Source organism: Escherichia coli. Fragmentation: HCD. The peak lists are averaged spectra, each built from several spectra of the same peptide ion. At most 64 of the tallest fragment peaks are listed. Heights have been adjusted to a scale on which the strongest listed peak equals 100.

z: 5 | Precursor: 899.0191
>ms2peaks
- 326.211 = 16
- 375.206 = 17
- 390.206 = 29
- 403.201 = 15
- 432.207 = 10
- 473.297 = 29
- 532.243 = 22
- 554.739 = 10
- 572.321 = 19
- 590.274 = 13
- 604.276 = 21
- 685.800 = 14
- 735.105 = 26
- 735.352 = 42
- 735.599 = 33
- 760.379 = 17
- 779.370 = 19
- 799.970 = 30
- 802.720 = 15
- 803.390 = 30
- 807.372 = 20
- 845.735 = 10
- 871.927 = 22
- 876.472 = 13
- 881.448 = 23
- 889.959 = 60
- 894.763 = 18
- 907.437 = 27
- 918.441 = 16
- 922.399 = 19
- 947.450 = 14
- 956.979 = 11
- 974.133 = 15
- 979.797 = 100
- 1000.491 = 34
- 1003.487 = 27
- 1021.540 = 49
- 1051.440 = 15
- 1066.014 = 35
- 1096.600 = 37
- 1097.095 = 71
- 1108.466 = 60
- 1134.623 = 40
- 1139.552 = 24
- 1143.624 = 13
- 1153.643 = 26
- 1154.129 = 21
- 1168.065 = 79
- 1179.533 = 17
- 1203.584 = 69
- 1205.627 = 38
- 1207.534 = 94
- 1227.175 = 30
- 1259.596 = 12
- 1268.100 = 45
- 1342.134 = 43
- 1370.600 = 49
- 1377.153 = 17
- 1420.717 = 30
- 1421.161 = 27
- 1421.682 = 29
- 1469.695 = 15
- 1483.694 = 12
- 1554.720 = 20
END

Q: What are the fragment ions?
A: y4 (473.297); y10 (1143.624); y10^2 (572.321); y14^2 (803.390); y15^2 (871.927); y16^2 (907.437); y17^2 (956.979); y18^2 (1000.491); y19^2 (1066.014); y20^2 (1139.552); y21^2 (1168.065); y22^2 (1203.584); y22^3 (802.720); y23^2 (1268.100); y23^3 (845.735); y24^3 (894.763); y25^2 (1377.153); y25^3 (918.441); y26^3 (947.450); y27^3 (979.797); y28^3 (1003.487); b3 (432.207); b6 (807.372); b7 (922.399); b8 (1051.440); b9 (1108.466); b9^2 (554.739); b10 (1207.534); b10^2 (604.276); b11 (1370.600); b11^2 (685.800); b12 (1483.694); b13 (1554.720); y23-NH3^2 (1259.596); a6 (779.370); a10 (1179.533); internal-PSAF (403.201); internal-PSAFE (532.243)

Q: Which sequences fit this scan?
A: FFHMMLDEGVYLAPSAFEAGFMSVAHSMEDINNTIDAARR, probability 0.99

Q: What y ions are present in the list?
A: y4, y10, y14, y15, y16, y17, y18, y19, y20, y21, y22, y23, y24, y25, y26, y27 and y28.

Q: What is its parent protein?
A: Glutamate-1-semialdehyde 2,1-aminomutase (hemL, P23893), residues 382 to 421.